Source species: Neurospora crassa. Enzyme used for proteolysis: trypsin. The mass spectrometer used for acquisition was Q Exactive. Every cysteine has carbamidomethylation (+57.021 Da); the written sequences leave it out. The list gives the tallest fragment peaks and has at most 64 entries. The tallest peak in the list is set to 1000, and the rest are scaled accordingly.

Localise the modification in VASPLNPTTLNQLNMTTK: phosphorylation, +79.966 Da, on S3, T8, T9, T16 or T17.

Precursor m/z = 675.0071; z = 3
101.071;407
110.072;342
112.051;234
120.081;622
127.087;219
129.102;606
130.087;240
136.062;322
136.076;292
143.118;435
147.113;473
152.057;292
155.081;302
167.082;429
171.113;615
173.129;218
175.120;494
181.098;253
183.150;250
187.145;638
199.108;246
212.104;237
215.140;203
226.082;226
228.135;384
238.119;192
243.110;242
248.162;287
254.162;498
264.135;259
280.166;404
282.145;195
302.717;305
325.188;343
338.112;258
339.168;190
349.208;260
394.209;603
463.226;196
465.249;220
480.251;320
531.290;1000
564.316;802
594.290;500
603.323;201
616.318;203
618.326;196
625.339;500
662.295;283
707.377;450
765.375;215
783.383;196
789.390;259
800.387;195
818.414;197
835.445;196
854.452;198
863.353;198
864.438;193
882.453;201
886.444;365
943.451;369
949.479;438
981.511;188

The fragment evidence, b3 at 338.112 and b6 at 662.295, agrees with S3 but not with T8. Compatible with b3 at 338.112 and b6 at 662.295: S3. Not compatible: T9. For y5 at 594.290, y6 at 707.377 and y8 at 949.479, S3 gives a match and placement on T16 gives none. The peptide is VAS(ph)PLNPTTLNQLNMTTK, with the modification on S3.

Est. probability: 90%
Assignments:
101.071: imm(Q)
129.102: y1-H2O
130.087: y1-NH3
143.118: a2
147.113: y1
171.113: b2
248.162: y2
325.188: PLN internal
338.112: b3
349.208: y3
463.226: y4-NH3
480.251: y4
564.316: b6-H3PO4
594.290: y5
662.295: b6
707.377: y6
818.414: y7-NH3
835.445: y7
949.479: y8